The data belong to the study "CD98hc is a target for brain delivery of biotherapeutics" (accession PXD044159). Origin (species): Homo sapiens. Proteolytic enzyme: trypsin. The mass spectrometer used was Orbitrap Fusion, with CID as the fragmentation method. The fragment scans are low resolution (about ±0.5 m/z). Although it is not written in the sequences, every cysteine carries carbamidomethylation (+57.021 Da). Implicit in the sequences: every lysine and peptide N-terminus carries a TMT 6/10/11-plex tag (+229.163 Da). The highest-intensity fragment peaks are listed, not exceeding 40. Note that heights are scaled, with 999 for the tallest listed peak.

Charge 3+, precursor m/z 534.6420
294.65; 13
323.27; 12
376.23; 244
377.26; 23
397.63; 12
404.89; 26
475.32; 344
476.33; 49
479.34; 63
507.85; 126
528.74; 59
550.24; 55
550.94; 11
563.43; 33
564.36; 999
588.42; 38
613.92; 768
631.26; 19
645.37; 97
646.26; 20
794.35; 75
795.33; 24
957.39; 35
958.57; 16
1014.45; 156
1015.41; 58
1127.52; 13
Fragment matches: y1 (376.23); y1+i (377.26); y5(2+) (404.89); y2 (475.32); y2+i (476.33); b6(2+) (479.34); b7(2+) (507.85); prec-H2O(3+) (528.74); b8(2+) (564.36); y3 (588.42); b9(2+) (613.92); b4 (631.26); y4 (645.37); y4+i (646.26); b5 (794.35); b5+i (795.33); b6 (957.39); b6+i (958.57); b7 (1014.45); b7+i (1015.41); b8 (1127.52)
Call: CALGYYGIVK (very high)
Modifications: only the fixed ones
Elemental formula: C69[13C]8H122N14[15N]2O18S
Calculated mass: 1600.9053 Da
Explained intensity: 96%
Backbone bonds with an ion: 6 of 9
Protein: Laminin subunit alpha-2 (LAMA2, P24043)
Position in protein: 1451-1460
Neutral mass: 1600.904 Da
Stretches of unproven order: C1-G4